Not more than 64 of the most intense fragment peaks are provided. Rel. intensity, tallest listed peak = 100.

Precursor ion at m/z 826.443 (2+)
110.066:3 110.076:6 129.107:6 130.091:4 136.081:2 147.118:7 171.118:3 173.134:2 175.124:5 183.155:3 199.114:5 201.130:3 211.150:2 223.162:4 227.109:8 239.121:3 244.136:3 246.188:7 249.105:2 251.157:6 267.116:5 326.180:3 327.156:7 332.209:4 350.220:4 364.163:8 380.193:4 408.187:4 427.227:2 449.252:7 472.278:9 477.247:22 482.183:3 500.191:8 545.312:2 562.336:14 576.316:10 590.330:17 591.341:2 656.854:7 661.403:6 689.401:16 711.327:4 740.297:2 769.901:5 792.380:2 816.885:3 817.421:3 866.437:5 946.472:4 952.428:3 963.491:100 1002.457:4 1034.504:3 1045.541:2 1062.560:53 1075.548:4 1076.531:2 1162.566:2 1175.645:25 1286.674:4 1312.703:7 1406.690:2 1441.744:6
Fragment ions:
mz,ion
866.437,y7
963.491,y8
1062.560,y9
1175.645,y10
1312.703,y11
656.854,y11²⁺
1441.744,y12
769.901,y13²⁺
477.247,b4
590.330,b5
689.401,b6
946.472,y8-NH3
1045.541,y9-NH3
449.252,a4
562.336,a5
661.403,a6
350.220,int HIV
364.163,int PEH
380.193,int EHI
576.316,int PEHIV
Candidates: {"LPEHIVPGTYIQER": "99%"}
Theoretical neutral mass: 1650.8730 Da
Share of listed intensity explained: 66%
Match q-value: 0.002
Precursor neutral mass: 1650.871 Da
Termini: one end was not made by the enzyme
Residues whose order the peaks leave open: G8-R14

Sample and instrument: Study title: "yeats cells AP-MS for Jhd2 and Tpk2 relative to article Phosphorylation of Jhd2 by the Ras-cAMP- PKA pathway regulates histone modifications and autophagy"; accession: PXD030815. The sample originates from Saccharomyces cerevisiae. Experimental condition: material: affinity-purified protein complexes from cell lysate; medium: YPD rich medium; time: grown to OD600 1.0; extract: anti-FLAG or IgG bead affinity purification, on-bead trypsin digest. Digestion enzyme: trypsin. MS2 spectra: HCD, acquired on Q Exactive HF.